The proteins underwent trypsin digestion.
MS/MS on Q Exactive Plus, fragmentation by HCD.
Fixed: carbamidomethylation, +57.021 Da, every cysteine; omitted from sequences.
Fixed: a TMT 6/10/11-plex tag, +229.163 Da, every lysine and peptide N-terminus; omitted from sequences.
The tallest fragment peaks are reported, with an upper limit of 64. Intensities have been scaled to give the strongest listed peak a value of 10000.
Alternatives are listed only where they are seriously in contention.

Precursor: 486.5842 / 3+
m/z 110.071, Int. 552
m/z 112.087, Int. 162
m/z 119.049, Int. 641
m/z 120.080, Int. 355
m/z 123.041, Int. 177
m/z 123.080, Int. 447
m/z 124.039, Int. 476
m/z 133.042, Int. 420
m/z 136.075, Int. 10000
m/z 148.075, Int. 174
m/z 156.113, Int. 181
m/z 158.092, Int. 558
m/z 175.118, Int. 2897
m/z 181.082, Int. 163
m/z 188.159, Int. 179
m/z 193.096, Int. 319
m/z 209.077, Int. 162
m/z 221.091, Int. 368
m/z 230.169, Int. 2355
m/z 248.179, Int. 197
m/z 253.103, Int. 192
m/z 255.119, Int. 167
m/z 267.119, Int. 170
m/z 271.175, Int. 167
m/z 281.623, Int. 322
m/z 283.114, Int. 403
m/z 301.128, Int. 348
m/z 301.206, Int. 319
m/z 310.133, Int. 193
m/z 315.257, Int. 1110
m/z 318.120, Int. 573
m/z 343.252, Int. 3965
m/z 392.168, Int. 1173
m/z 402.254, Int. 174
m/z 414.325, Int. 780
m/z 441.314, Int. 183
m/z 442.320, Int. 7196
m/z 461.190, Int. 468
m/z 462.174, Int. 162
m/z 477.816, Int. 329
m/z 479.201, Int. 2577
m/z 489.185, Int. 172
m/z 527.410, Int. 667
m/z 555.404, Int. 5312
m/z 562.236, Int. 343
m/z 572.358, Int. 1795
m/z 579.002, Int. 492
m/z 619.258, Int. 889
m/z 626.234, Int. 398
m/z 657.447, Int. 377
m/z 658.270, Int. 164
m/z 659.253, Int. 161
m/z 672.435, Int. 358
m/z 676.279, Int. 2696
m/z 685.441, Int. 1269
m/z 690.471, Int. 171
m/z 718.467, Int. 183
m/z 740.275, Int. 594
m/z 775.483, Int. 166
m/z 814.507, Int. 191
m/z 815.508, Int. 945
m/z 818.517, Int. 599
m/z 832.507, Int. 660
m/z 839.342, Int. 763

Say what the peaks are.
175.12 y1
392.17 y3
479.20 y4
626.23 y5
740.28 y7
343.25 b1
442.32 b2
555.40 b3
718.47 b4
775.48 b5
832.51 b6
158.09 y1-NH3
318.12 y2-NH3
461.19 y4-H2O
462.17 y4-NH3
562.24 y5-CH4SO
619.26 y6-CH4SO
676.28 y7-CH4SO
839.34 y8-CH4SO
315.26 a1
414.33 a2
527.41 a3
690.47 a4
193.10 int YG-CO
221.09 int YG
112.09 immonium R-NH3
133.04 immonium C(cam)
136.08 immonium Y
230.17 whole tag

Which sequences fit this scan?
- LVIYGGM(+15.99)SGCR	99%

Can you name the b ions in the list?
b1, b2, b3, b4, b5 and b6.

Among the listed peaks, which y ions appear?
y1, y3, y4, y5 and y7.

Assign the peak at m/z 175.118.
m/z 175.118 is assigned as y1, that is, the last residue (R), charge 1+.

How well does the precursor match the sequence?
Error -4.2 ppm vs. calculated m/z 486.5863.